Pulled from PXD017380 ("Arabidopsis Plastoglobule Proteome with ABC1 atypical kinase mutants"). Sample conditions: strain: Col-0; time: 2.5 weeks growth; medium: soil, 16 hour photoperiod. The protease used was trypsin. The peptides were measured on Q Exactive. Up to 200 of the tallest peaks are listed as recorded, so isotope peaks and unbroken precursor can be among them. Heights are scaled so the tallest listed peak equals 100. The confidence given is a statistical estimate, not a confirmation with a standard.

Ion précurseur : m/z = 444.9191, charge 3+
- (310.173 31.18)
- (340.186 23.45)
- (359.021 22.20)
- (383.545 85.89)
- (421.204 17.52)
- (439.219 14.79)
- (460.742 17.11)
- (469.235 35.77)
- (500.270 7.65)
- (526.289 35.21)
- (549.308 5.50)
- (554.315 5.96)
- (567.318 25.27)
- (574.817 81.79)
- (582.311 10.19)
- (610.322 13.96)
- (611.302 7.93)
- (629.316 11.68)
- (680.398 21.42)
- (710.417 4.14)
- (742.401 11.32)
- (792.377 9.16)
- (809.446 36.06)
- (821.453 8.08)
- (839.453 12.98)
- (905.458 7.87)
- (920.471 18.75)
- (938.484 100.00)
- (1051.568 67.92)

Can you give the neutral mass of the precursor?
Result 1331.735 Da; calc: (m/z − 1.00728) × 3.

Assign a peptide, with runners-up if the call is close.
LAPLEEIKEYK
ID confidence: confident, 99%

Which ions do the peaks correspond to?
- y2, 310.173
- y3, 439.219
- y4, 567.318
- y5, 680.398
- y6, 809.446
- y7, 938.484
- y8, 1051.568
- y8^2+, 526.289
- y9^2+, 574.817
- y9^3+, 383.545
- y10^2+, 610.322
- y3-H2O, 421.204
- y4-H2O, 549.308
- y7-H2O, 920.471
- y7-H2O^2+, 460.742
- internal PLE, 340.186
- internal EEIK, 500.270
- internal PLEEI, 582.311